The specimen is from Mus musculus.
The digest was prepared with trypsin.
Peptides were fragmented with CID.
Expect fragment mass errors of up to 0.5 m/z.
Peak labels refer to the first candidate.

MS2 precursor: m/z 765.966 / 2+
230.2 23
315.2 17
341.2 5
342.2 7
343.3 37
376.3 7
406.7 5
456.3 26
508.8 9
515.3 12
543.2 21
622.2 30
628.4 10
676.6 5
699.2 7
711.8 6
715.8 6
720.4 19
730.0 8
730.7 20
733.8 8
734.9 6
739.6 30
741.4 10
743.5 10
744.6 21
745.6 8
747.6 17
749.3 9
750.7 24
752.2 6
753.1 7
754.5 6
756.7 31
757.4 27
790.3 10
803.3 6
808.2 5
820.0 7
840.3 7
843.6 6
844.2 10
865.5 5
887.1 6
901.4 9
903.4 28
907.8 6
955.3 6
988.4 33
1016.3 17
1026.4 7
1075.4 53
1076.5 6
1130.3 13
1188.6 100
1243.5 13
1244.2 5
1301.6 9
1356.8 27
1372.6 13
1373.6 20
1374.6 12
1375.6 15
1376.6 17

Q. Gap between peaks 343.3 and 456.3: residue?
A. The match is leucine or isoleucine (L/I): gap 113.0, residue mass 113.1.

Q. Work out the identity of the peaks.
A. 1188.6 y(10), 1075.4 y(9), 343.3 b(1), 988.4 y(8), 756.7 precursor-H2O++, 903.4 b(6), 1356.8 b(10), 456.3 b(2), 543.2 b(3), 315.2 a(1), 1016.3 b(7), 1130.3 b(8), 1243.5 b(9), 515.3 y(4) or a(3), 741.4 y(6), 790.3 b(5), 628.4 y(5), 901.4 y(7), 1076.5 y(9) 13C

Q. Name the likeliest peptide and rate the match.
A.
1) [TMT6plex]-ILSSC[Carbamidomethyl]LLNLIR (prob. 0.99)

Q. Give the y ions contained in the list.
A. y5, y6, y7, y8, y9 and y10.